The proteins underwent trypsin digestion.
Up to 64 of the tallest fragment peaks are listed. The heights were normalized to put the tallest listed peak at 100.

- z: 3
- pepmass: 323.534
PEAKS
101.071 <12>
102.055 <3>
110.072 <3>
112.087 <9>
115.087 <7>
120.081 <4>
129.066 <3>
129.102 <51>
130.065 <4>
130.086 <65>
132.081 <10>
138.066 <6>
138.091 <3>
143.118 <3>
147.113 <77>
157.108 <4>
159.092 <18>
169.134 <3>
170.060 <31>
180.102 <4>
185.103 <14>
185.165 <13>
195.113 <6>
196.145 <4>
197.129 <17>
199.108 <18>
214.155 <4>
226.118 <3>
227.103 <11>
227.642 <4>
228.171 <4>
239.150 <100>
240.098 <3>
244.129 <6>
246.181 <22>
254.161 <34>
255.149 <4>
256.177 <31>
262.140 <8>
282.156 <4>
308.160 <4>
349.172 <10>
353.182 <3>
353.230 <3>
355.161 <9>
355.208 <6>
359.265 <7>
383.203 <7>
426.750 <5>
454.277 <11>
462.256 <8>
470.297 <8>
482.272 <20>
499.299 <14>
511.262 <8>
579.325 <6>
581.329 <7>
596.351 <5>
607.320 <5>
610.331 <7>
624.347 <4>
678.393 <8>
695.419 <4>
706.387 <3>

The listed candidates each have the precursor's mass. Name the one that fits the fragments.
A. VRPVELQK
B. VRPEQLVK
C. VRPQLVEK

The peptide is VRPEQLVK (B).

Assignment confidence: high
Explained peaks: 147.113 y1, 246.181 y2, 359.265 y3, 256.177 b2, 353.230 b3, 482.272 b4, 610.331 b5, 129.102 y1-H2O, 130.086 y1-NH3, 228.171 y2-H2O, 470.297 y4-NH3, 426.750 y7-NH3²⁺, 239.150 b2-NH3, 120.081 b2-NH3²⁺, 706.387 b6-NH3, 454.277 a4, 199.108 PE-CO internal, 227.103 PE internal, 254.161 RP internal, 355.161 PEQ internal, 383.203 RPE internal, 511.262 RPEQ internal, 101.071 imm(Q), 102.055 imm(E), 112.087 imm(R-NH3)